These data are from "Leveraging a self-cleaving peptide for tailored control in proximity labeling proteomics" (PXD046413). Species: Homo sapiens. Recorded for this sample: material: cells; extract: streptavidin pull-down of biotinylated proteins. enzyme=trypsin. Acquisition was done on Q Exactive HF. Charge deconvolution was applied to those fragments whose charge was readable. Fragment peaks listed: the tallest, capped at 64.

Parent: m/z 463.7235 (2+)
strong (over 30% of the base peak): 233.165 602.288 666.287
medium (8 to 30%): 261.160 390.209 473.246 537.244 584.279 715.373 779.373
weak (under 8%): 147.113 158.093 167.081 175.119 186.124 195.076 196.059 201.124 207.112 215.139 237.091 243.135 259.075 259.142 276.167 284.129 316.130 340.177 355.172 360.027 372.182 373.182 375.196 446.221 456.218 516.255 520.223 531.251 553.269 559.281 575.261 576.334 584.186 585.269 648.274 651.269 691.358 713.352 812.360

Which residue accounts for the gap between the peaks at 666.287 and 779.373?
The spacing comes out at 113.086. That corresponds to leucine or isoleucine (L/I), residue mass 113.084.

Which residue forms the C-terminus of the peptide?
Arginine (R)

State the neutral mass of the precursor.
925.432 Da; that is (m/z − 1.00728) times 2.

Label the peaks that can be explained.
y1 175.119
y2 276.167
y5 666.287
y6 779.373
b2 261.160
b4 537.244
y1-NH3 158.093
y2-NH3 259.142
y3-NH3 373.182
y4-CH4SO 473.246
y4-NH3 520.223
y5-CH4SO 602.288
y5-H2O 648.274
y6-CH4SO 715.373
a2 233.165
int(LE-CO) 215.139
int(LE) 243.135

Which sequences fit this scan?
FLEM[+15.9949]NTR (prob. 99%)

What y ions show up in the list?
y1, y2, y5 and y6.

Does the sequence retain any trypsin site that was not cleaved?
No missed cleavages.

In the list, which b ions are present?
b2 and b4.

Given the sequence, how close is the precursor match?
The computed m/z is 463.7237; the error is therefore -0.3 ppm.